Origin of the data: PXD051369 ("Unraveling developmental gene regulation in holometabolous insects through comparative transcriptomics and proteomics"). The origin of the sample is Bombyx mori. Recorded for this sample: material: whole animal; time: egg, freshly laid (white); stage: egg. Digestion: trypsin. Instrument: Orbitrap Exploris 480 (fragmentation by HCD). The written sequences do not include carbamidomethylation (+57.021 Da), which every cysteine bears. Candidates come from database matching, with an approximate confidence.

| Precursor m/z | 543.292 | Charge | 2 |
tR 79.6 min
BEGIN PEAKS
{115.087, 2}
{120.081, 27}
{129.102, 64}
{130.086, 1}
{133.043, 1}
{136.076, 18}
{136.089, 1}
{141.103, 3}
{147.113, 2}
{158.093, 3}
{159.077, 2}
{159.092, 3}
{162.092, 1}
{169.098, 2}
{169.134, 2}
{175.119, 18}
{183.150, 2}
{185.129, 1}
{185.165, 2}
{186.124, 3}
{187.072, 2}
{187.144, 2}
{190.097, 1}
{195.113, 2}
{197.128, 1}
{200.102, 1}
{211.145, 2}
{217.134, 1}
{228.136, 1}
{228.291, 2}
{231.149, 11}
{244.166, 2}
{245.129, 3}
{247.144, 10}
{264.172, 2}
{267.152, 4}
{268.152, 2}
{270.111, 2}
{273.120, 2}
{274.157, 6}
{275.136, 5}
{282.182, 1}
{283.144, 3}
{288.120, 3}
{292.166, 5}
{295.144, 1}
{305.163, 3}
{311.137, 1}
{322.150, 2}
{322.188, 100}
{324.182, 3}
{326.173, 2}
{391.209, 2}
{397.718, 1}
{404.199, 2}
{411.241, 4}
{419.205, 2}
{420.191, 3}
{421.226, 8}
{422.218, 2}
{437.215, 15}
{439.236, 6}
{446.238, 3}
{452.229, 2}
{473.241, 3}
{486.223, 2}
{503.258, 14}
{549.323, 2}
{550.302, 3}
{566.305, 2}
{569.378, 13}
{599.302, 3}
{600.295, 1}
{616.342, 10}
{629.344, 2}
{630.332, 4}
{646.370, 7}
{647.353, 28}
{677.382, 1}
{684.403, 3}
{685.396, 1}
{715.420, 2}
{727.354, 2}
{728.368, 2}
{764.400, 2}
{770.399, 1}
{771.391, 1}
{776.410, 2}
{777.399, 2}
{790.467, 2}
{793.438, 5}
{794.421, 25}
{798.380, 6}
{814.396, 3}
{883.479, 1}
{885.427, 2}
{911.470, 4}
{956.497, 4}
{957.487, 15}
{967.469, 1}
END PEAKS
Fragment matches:
  175.119 y1
  322.188 y2
  437.215 y3
  550.302 y4
  647.353 y5
  324.182 y5^2
  794.421 y6
  397.718 y6^2
  957.487 y7
  292.166 b2
  439.236 b3
  764.400 b6
  911.470 b7
  158.093 y1-NH3
  305.163 y2-NH3
  419.205 y3-H2O
  420.191 y3-NH3
  630.332 y5-NH3
  777.399 y6-NH3
  274.157 b2-H2O
  275.136 b2-NH3
  421.226 b3-H2O
  264.172 a2
  411.241 a3
  883.479 a7
  183.150 internal PL-CO
  211.145 internal PL
  217.134 internal FP-CO
  245.129 internal FP
  283.144 internal YF-CO
  311.137 internal YF
  326.173 internal PLN(+0.98)
  473.241 internal FPLN(+0.98)
  120.081 imm(F)
  136.076 imm(Y)
Call: KYFPLN(+0.98)FR
Estimated confidence: confident, 99%
Modifications: deamidation on N6 | Calculated mass: 1084.5706 Da | Cleavages seen: 7 of 7 | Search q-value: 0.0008 | Residues whose order the peaks leave open: none